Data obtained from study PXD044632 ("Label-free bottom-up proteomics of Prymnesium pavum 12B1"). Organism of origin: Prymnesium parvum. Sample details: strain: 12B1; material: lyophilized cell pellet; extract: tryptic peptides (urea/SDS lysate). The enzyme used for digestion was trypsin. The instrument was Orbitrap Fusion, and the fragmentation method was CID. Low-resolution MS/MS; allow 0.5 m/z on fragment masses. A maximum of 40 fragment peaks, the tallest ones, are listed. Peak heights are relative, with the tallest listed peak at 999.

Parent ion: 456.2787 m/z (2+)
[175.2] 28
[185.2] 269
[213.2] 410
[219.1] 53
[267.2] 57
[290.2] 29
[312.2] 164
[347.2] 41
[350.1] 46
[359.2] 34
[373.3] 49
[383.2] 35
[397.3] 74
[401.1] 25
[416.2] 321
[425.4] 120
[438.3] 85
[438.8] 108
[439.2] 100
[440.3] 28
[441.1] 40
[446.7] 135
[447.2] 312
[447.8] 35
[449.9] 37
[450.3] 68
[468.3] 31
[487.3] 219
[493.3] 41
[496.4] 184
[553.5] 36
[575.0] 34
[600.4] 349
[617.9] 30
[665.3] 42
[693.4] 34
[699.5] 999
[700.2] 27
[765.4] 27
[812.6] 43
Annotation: 185.2 is a2 | 213.2 is b2 | 312.2 is b3 | 359.2 is y3 | 416.2 is y4 | 425.4 is b4 | 447.2 is precursor-H2O++ | 487.3 is y5 | 496.4 is b5 | 553.5 is b6 | 600.4 is y6 | 699.5 is y7 | 765.4 is b8 | 812.6 is y8
Peptide matches:
1. VLVLAGPDK, 99%
Elemental formula: C42H74N10O12
Calculated monoisotopic mass: 910.5488 Da
Precursor mass error: -6.5 ppm
Share of listed intensity explained: 73%
Backbone bonds with an ion: 7 of 8
From protein: Uncharacterized protein (AB1Y20_022144, A0AB34JHY9)
Species: Prymnesium parvum
Precursor neutral mass: 910.543 Da